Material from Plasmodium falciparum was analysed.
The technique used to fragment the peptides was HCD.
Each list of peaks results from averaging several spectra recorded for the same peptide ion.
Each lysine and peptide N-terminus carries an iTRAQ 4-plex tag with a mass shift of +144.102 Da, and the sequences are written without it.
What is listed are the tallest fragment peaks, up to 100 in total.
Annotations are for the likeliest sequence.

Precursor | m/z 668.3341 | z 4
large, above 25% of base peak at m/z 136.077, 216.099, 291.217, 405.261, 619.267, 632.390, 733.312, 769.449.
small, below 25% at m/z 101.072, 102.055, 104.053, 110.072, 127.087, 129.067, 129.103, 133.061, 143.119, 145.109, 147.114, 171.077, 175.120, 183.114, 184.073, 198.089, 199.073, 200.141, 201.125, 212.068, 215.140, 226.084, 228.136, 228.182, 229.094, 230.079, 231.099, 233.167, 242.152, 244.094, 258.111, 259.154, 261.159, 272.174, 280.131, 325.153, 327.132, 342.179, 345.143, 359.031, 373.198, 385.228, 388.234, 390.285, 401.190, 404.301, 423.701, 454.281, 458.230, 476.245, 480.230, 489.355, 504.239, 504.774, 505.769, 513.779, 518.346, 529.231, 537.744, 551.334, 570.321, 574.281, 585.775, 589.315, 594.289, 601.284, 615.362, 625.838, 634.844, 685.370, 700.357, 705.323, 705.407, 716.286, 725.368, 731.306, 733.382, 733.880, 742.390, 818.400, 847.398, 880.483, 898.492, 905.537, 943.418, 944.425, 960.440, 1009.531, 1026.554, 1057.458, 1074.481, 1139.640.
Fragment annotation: 291.217 [y1] | 405.261 [y2] | 518.346 [y3] | 632.390 [y4] | 769.449 [y5] | 385.228 [y5++] | 898.492 [y6] | 1026.554 [y7] | 513.779 [y7++] | 1139.640 [y8] | 570.321 [y8++] | 634.844 [y9++] | 685.370 [y10++] | 742.390 [y11++] | 259.154 [b1] | 373.198 [b2] | 504.239 [b3] | 619.267 [b4] | 733.312 [b5] | 960.440 [b7] | 1074.481 [b8] | 388.234 [y2-NH3] | 615.362 [y4-NH3] | 880.483 [y6-H2O] | 1009.531 [y7-NH3] | 504.774 [y7-H2O++] | 625.838 [y9-H2O++] | 733.382 [y11-H2O++] | 733.880 [y11-NH3++] | 716.286 [b5-NH3] | 943.418 [b7-NH3] | 1057.458 [b8-NH3] | 476.245 [a3] | 705.323 [a5] | 198.089 [internal NT-H2O] | 200.141 [internal NI-CO] | 216.099 [internal NT] | 228.136 [internal NI] | 229.094 [internal NN] | 230.079 [internal DN] | 231.099 [internal TE] | 242.152 [internal IQ] | 258.111 [internal QE] | 327.132 [internal NTE-H2O] | 342.179 [internal NIN] | 345.143 [internal NTE] | 458.230 [internal INTE] | 101.072 [imm Q] | 102.055 [imm E] | 104.053 [imm M] | 110.072 [imm H] | 145.109 [whole tag]
Peptide call: NNMDNINNINTEIQEHNINK (secure, 99%)
PTMs: only the fixed ones
Theoretical neutral mass: 2669.3071 Da
Share of listed intensity explained: 69%
Backbone bonds with an ion: 18 of 19